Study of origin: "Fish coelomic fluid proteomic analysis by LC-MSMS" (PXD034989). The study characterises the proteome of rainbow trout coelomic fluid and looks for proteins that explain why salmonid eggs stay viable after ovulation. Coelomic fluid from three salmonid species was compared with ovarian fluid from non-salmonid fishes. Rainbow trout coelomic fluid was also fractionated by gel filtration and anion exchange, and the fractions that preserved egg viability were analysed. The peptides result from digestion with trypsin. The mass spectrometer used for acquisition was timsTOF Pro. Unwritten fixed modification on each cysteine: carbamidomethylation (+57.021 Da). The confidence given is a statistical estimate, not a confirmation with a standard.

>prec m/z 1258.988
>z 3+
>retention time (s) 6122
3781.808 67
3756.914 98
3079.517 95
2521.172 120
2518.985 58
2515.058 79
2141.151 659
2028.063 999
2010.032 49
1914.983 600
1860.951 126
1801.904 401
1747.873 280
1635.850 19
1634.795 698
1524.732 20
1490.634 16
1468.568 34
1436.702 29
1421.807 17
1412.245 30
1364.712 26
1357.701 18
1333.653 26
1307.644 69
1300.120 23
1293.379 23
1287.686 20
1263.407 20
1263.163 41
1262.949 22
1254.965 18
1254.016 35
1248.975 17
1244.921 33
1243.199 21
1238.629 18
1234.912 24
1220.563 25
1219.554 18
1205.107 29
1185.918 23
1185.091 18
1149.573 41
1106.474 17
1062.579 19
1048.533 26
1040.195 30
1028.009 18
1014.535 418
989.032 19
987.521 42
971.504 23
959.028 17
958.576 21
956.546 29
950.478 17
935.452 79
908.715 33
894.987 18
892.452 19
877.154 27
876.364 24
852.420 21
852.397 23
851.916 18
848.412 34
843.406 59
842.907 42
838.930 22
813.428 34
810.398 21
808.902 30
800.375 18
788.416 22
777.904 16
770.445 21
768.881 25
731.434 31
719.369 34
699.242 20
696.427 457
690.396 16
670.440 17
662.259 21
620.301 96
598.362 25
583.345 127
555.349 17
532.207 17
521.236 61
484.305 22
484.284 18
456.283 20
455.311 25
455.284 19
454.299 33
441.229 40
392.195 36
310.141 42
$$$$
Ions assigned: 2028.06 b18, 1634.80 y15, 2141.15 b19, 1914.98 b17, 696.43 b6, 1801.90 b16, 1747.87 y16, 583.35 b5, 1860.95 y17, 620.30 y5, 3079.52 y28, 935.45 y8, 1307.64 y12, 521.24 y4, 2010.03 b18-H2O, 987.52 y18^2+, 1149.57 y10, 392.20 y3, 848.41 y7, 719.37 y6, 454.30 b4, 808.90 y15-H2O^2+, 956.55 b8, 1436.70 y13, 1048.53 y9, 555.35 a5
Likeliest peptide: VQILELPYNGDDITMVLILPTEGTTLSEVVENMK
Certainty: 99%
Modifications: none | Elemental formula: C167H276N38O56S2 | Bonds covered: 18 of 33 | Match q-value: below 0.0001 | Observed mass: 3773.942 Da